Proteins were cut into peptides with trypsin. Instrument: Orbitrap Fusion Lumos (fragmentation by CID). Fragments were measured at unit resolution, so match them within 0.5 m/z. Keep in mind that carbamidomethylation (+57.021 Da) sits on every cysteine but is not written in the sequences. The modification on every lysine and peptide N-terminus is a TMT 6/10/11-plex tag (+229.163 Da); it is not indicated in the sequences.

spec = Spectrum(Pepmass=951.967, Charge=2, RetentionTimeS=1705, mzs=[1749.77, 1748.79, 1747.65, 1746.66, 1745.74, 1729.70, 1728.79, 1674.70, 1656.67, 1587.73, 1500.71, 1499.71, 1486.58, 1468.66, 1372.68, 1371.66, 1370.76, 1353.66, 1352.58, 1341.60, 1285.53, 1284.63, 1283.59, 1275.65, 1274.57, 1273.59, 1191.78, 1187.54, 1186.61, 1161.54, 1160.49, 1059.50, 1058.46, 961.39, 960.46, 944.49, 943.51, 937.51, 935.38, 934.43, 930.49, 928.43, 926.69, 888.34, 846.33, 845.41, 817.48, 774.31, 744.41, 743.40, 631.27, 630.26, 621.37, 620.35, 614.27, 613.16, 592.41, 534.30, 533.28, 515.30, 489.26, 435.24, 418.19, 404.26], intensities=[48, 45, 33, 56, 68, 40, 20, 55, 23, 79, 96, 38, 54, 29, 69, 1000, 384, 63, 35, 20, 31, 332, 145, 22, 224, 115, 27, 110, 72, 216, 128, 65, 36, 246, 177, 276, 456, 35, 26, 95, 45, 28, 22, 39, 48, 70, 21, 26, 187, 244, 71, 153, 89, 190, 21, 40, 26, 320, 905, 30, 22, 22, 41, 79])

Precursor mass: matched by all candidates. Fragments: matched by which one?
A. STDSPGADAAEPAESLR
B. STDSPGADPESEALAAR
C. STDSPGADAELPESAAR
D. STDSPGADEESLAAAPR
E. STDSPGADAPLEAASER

Which one? C, STDSPGADAELPESAAR.

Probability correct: 0.99
Peak labels:
m/z 404.26: y4
m/z 418.19: b2
m/z 533.28: y5 or b3
m/z 592.41: a4
m/z 620.35: b4
m/z 621.37: b4 iso1
m/z 630.26: y6
m/z 631.27: y6 iso1
m/z 743.40: y7
m/z 774.31: b6
m/z 817.48: a7
m/z 845.41: b7
m/z 846.33: b7 iso1
m/z 943.51: y9
m/z 944.49: y9 iso1
m/z 960.46: b8
m/z 1058.46: y10
m/z 1160.49: b10
m/z 1186.61: y12
m/z 1273.59: b11
m/z 1283.59: y13
m/z 1370.76: y14
m/z 1468.66: y15-17
m/z 1499.71: b13
m/z 1728.79: b16